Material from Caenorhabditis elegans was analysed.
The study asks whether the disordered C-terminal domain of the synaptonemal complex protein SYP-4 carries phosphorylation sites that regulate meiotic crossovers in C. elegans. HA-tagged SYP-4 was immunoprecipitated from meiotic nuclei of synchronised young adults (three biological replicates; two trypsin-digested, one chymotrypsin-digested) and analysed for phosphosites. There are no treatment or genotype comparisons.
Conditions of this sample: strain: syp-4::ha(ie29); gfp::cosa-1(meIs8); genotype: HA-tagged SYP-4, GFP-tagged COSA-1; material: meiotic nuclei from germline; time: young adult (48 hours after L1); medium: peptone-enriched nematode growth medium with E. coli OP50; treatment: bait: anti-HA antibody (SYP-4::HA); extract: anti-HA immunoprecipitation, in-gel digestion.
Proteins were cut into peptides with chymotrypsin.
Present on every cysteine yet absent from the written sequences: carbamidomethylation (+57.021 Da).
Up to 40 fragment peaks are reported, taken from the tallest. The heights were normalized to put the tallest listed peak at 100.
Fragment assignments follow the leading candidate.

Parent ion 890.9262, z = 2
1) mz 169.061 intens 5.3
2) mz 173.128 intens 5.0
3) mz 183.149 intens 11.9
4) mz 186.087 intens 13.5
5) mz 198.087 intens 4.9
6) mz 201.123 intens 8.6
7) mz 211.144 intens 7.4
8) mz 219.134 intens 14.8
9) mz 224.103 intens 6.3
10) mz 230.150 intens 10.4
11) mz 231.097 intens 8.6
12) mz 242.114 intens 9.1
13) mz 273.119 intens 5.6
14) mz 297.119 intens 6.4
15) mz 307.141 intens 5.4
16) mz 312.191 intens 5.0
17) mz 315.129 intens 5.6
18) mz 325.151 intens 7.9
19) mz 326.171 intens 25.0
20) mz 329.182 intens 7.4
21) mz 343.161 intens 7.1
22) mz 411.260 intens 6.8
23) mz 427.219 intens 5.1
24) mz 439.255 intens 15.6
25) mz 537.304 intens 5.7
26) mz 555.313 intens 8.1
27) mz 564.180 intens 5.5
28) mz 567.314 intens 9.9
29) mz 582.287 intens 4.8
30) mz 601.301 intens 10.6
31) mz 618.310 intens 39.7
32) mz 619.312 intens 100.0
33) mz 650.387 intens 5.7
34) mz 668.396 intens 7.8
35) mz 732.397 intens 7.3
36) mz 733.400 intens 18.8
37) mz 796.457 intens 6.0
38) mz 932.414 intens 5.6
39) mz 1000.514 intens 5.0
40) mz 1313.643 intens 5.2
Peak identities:
201.12 → y(2)-H2O+
219.13 → y(2)+
230.15 → b(2)+
329.18 → y(3)-H2O+
537.30 → b(5)-H2O+
555.31 → b(5)+
650.39 → b(6)-H2O+
668.40 → b(6)+
796.46 → b(7)+
1000.51 → b(9)+
1313.64 → b(12)-CH4SO+
Match: KTPIDIQM[Oxidation]GM[Oxidation]TEGQSL (prob. 90%)
Modifications: oxidation on M8 and oxidation on M10 | Formula: C73H125N19O28S2 | Theoretical neutral mass: 1779.8383 Da | Intensity explained: 19% | From protein: Succinate--CoA ligase [GDP-forming] subunit beta, mitochondrial (sucg-1, P53589) | Species: Caenorhabditis elegans